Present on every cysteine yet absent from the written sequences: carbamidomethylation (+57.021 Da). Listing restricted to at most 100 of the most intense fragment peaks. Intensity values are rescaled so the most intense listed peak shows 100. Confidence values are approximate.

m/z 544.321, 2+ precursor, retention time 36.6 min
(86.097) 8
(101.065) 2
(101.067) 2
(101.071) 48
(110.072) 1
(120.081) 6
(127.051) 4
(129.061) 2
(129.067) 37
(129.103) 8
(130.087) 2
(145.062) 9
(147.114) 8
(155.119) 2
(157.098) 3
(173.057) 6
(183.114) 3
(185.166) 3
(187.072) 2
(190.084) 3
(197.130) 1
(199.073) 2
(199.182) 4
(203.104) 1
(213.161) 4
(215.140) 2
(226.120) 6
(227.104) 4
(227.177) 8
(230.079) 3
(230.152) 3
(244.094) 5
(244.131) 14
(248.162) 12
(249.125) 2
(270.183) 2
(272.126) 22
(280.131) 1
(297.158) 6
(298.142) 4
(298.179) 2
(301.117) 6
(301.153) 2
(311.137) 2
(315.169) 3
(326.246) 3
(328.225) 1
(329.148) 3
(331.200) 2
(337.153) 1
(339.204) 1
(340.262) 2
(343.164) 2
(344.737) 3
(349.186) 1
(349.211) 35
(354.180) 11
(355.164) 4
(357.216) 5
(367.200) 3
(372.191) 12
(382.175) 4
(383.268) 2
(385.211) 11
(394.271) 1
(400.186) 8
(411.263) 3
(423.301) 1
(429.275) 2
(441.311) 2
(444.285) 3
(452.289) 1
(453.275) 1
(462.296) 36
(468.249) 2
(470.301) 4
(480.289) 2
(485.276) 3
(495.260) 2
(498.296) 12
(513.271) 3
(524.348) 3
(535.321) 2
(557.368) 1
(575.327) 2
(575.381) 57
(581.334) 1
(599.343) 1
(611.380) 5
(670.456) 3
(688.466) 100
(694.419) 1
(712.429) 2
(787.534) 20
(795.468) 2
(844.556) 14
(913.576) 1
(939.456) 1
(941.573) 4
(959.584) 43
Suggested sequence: GAN(deam)GVIIITTK
Match probability: 99%
Other possibilities: none found
Modified residues: deamidation on N3; Formula: C48H86N12O16; Calculated monoisotopic mass: 1086.6285 Da; Share of listed intensity explained: 79%; Cleavages seen: 9 of 10; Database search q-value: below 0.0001; Observed mass: 1086.627 Da
Fragment ions: 688.466 = y6+, 575.381 = y5+, 101.071 = a2+, 959.584 = y9+, 129.067 = b2+, 462.296 = y4+, 349.211 = y3+, 272.126 = internal N(deam)GV, 787.534 = y7+, 844.556 = y8+, 372.191 = a5+, 248.162 = y2+, 385.211 = internal N(deam)GVI, 145.062 = internal N(deam)G-CO, 227.177 = internal II, 400.186 = b5+, 147.114 = y1+, 86.097 = Imm-L/I, 129.103 = y1-H2O+, 173.057 = internal N(deam)G, 301.117 = b4+, 244.094 = b3+, 213.161 = internal VI, 382.175 = b5-H2O+, 941.573 = y9-H2O+, 199.182 = internal II-CO, 326.246 = internal VII, 185.166 = internal VI-CO, 230.152 = y2-H2O+, 444.285 = y4-H2O+, 485.276 = a6+, 344.737 = y6++, 670.456 = y6-H2O+, 513.271 = b6+, 157.098 = internal GV, 340.262 = internal III, 130.087 = y1-NH3+, 535.321 = precursor-H2O++, 331.200 = y3-H2O+, 187.072 = internal AN(deam), 441.311 = internal IIIT, 495.260 = b6-H2O+, 383.268 = internal GVII, 429.275 = internal IITT, 270.183 = internal GVI, 215.140 = internal IT, 343.164 = internal AN(deam)GV, 328.225 = internal IIT, 197.130 = internal IT-H2O, 394.271 = y7++, 557.368 = y5-H2O+, 203.104 = internal TT

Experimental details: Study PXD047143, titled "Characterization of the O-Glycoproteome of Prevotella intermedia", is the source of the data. The biological source of the sample is Prevotella intermedia ATCC 25611 = DSM 20706. Recorded for this sample: strain: ATCC 25611. Proteolysis: trypsin. The peptides were measured on Orbitrap Fusion Lumos.